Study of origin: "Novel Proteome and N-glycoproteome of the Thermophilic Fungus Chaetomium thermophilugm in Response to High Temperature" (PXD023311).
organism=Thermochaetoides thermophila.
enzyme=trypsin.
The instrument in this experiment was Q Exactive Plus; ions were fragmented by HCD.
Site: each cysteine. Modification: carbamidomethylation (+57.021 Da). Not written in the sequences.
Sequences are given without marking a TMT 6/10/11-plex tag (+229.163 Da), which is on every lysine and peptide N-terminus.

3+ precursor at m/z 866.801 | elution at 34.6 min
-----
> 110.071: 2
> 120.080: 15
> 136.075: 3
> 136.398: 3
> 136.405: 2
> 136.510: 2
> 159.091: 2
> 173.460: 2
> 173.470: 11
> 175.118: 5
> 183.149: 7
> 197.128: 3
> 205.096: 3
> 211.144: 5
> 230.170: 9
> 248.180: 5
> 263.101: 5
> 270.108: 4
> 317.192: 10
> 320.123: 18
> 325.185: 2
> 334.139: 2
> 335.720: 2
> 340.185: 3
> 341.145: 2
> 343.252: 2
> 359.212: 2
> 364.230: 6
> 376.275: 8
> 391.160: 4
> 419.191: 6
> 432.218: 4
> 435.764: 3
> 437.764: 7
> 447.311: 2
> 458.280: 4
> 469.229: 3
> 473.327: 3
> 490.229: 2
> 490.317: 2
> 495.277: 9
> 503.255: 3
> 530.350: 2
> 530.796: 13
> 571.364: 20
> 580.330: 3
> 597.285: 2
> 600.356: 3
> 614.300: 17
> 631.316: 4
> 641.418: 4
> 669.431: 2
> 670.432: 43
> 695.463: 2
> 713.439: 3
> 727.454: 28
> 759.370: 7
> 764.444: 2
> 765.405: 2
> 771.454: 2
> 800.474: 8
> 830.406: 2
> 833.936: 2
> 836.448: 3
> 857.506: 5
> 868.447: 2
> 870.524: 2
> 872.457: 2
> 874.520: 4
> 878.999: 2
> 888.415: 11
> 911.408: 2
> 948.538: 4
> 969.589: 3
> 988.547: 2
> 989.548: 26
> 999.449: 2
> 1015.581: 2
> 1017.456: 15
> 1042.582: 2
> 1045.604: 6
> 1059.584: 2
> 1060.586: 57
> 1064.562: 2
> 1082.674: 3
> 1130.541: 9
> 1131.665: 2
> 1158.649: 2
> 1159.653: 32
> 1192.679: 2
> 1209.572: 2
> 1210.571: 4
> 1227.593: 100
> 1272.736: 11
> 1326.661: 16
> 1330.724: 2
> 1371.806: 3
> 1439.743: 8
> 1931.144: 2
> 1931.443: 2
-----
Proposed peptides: {"EVLVGFDAVIVPLEEQQADAAR": 0.99}
Calculated monoisotopic mass: 2597.3904 Da
Protein match: GB1/RHD3-type G domain-containing protein (SEY1, G0RYQ1)
Position in protein: 329-350
Organism: Chaetomium thermophilum
Observed mass: 2597.381 Da
Order taken from the database: none
Peak labels:
1227.59 → y(11)
1060.59 → b(8)
670.43 → b(4)
1159.65 → b(9)
727.45 → b(5)
989.55 → b(7)
571.36 → b(3)
320.12 → internal GFD
614.30 → y(11)(2+)
1326.66 → y(12)
120.08 → Imm-F
1017.46 → y(9)
888.42 → y(8)
1272.74 → b(10)
317.19 → y(3)
1130.54 → y(10)
230.17 → cleaved tag
1439.74 → y(13)
759.37 → y(7)
183.15 → internal PL-CO
419.19 → internal VGFD
175.12 → y(1)
211.14 → internal PL
263.10 → internal FD
874.52 → b(6)
631.32 → y(6)
432.22 → y(4)
391.16 → internal GFDA
458.28 → b(2)
1210.57 → y(11)-NH3
503.26 → y(5)
1371.81 → b(11)
197.13 → internal VP
205.10 → internal GF
469.23 → internal PLEE
340.19 → internal PLE
1209.57 → y(11)-H2O
597.29 → internal PLEEQ
999.45 → y(9)-H2O
334.14 → internal FDA
359.21 → b(1)
1042.58 → b(8)-H2O
1131.67 → a(9)